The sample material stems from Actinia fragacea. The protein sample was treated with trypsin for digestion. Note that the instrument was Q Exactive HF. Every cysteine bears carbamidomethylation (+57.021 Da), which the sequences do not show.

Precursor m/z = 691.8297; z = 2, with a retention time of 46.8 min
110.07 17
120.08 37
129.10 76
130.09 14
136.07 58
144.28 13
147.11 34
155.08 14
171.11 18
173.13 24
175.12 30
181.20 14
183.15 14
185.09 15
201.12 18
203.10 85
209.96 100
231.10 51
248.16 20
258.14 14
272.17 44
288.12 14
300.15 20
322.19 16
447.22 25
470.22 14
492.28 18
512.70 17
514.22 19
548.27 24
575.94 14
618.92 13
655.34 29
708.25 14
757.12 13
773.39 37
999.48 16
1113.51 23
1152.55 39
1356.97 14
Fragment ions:
129.10 → y1-H2O
130.09 → y1-NH3
136.07 → imm Y
147.11 → y1
203.10 → a2
231.10 → b2
248.16 → y2
288.12 → b3
492.28 → y4
548.27 → y9²⁺
655.34 → y5
1152.55 → y10
Call: TEGPDDIYLMTK - near certain
Mods: none
Molecular formula: C60H95N13O22S
Intensity explained: 42%
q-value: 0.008
Measured neutral mass: 1381.645 Da
Residues whose order the peaks leave open: T1-E2, P4-I7, L9-M10